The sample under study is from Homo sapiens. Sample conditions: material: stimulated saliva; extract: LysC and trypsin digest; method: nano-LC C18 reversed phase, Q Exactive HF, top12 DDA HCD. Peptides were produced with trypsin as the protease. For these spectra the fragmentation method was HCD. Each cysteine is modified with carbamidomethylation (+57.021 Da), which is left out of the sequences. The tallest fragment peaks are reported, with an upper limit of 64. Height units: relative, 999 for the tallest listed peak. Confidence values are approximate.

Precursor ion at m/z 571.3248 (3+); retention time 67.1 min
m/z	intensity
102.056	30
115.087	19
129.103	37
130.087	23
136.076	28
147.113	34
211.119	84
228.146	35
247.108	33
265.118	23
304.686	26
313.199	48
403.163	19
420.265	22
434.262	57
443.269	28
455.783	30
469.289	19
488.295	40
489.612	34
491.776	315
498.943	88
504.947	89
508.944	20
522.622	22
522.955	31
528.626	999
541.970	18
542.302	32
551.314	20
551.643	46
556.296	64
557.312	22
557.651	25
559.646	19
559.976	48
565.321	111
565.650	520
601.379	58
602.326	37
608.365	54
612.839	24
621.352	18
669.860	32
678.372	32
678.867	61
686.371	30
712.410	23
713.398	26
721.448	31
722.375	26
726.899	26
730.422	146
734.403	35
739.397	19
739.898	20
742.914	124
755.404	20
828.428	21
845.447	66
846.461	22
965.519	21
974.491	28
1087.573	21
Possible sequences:
1. ARLQRLEDELNRAK (prob. 99%)
Modified residues: none; Chemical formula: C71H126N26O23; Mass error: +2.1 ppm; From protein: Desmoplakin (DSP, P15924); Protein positions: 1827-1840; Species: Homo sapiens; Measured neutral mass: 1710.953 Da; Residues the ladder does not order: A1-R2, R12-A13
Labelled peaks:
147.113 → y1
488.295 → y4
601.379 → y5
730.422 → y6
845.447 → y7
974.491 → y8
1087.573 → y9
686.371 → y11++
742.914 → y12++
228.146 → b2
469.289 → b4
313.199 → b5++
434.262 → b7++
491.776 → b8++
556.296 → b9++
612.839 → b10++
669.860 → b11++
129.103 → y1-H2O
130.087 → y1-NH3
712.410 → y6-H2O
713.398 → y6-NH3
828.428 → y7-NH3
734.403 → y12-NH3++
211.119 → b2-NH3
608.365 → b5-NH3
304.686 → b5-NH3++
721.448 → b6-NH3
965.519 → b8-NH3
739.397 → b12-NH3++
565.321 → precursor-H2O+++
565.650 → precursor-NH3+++
102.056 → immonium E
739.898 → b12-NH3++ 13C